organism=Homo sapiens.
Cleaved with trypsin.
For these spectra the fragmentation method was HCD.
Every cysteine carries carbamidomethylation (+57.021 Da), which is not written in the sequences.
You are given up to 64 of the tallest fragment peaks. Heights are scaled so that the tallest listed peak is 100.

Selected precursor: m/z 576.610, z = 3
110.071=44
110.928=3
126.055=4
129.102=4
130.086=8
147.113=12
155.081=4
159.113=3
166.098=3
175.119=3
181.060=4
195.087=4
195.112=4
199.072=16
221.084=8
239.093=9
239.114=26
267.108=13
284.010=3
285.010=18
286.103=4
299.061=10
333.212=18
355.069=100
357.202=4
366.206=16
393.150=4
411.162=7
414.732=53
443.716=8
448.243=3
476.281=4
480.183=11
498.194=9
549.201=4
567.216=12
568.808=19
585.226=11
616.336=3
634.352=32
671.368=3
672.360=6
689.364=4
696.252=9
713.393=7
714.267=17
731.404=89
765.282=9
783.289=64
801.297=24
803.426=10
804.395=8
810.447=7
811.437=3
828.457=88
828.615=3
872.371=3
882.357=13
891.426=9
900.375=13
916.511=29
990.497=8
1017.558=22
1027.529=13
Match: HEGSSSESVPPGTTISR, 0.99
PTMs: none; Formula: C70H114N22O29; Theoretical neutral mass: 1726.8122 Da; Organism: Homo sapiens; Order taken from the database: H1-E2, G3-S4, G12-T13, T14-S16
Marked peaks: H immonium = 110.071, int. PG = 155.081, y1 = 175.119, int. PP = 195.112, a2 = 239.114, b2 = 267.108, y7-H2O^2+ = 357.202, y7^2+ = 366.206, b4-H2O = 393.150, b4 = 411.162, y8^2+ = 414.732, y4 = 476.281, b5-H2O = 480.183, b5 = 498.194, b6-H2O = 567.216, b6 = 585.226, y6-H2O = 616.336, y6 = 634.352, b7-H2O = 696.252, y7-H2O = 713.393, b7 = 714.267, y7 = 731.404, b8-H2O = 783.289, b8 = 801.297, y8-H2O = 810.447, y8-NH3 = 811.437, y8 = 828.457, a9 = 872.371, b9-H2O = 882.357, b9 = 900.375